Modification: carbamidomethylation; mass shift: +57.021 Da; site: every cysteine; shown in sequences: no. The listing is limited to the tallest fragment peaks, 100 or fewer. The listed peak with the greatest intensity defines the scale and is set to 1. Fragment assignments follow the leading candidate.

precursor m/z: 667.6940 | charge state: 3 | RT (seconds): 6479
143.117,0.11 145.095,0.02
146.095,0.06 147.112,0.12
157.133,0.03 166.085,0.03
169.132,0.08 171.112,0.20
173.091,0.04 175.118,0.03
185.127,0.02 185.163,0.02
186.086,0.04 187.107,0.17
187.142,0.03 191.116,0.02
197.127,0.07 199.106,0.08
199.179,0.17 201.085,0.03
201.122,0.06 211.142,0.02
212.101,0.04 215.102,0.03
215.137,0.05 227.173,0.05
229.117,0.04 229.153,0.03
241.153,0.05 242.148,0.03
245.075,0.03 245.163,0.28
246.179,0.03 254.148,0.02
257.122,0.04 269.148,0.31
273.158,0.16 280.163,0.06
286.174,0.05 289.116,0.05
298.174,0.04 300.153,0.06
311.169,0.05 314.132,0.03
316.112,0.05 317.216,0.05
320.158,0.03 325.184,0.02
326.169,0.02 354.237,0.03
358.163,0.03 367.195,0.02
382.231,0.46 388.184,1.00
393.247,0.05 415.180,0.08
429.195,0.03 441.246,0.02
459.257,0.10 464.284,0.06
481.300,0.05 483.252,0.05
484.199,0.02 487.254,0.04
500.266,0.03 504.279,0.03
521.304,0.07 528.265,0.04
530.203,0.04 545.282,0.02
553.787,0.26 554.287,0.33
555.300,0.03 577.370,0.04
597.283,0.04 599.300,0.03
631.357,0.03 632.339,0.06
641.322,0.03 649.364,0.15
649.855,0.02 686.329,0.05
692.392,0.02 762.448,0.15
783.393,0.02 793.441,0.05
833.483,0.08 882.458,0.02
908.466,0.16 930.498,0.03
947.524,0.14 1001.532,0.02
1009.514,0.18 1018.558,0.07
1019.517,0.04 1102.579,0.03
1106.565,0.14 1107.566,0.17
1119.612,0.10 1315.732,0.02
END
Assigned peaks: 143.12 is a2; 147.11 is y1; 171.11 is b2; 197.13 is y3++; 229.15 is y2-NH3; 246.18 is y2; 257.12 is internal ANA; 280.16 is internal PVT-H2O; 298.17 is internal PVT; 300.15 is b3; 316.11 is internal AED; 325.18 is y5++; 393.25 is y3; 415.18 is b4; 429.20 is internal AEDI; 483.25 is internal PVTAN; 500.27 is a5; 504.28 is y4-NH3; 521.30 is y4; 528.27 is b5; 554.29 is internal PVTANA; 599.30 is b6; 632.34 is y5-NH3; 649.36 is y5; 649.86 is y12-NH3++; 686.33 is b7; 762.45 is y6; 783.39 is b8; 833.48 is y7; 882.46 is b9; 930.50 is y8-NH3; 947.52 is y8; 1001.53 is y9-NH3; 1018.56 is y9; 1102.58 is y10-NH3; 1119.61 is y10; 1315.73 is y12
Possible identities:
#1 VAEDIASPVTANAIQQFVK, 0.99
Precursor mass error: +1.2 ppm
Share of listed intensity explained: 32%
Bonds covered: 17 of 18
Observed mass: 2000.060 Da

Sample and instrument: For digestion, trypsin was used. Instrument used: Q Exactive Plus. Fragmentation used: HCD.